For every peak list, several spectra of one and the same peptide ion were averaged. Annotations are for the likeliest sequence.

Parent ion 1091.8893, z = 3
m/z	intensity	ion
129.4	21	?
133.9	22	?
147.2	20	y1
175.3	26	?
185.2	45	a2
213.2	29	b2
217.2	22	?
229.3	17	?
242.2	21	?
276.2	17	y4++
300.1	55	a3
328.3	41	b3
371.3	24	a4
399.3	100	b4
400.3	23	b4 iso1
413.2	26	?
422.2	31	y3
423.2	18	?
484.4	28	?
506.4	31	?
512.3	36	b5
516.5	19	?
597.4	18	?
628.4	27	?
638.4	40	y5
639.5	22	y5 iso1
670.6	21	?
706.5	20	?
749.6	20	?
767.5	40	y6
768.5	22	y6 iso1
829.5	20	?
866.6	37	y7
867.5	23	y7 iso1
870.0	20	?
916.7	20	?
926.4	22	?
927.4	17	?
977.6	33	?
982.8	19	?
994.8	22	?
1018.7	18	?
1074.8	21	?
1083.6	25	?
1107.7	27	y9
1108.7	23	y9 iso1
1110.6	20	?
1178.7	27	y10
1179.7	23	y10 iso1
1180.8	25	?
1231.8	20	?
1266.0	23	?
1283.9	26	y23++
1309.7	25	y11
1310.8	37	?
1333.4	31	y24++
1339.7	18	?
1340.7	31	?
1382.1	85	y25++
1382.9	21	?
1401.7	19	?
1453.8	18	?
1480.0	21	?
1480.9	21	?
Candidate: VIDALPVTAHPMTQ(+0.98)FTAGIMALQVESEFQK (80%) / VIDALPVTAHPMTQFTAGIMALQ(+0.98)VESEFQK (15%)

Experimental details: Sampled organism(s): Zea mays. Tandem mass spectra were obtained by HCD. Fragment masses are of low resolution, good to about 0.5 m/z.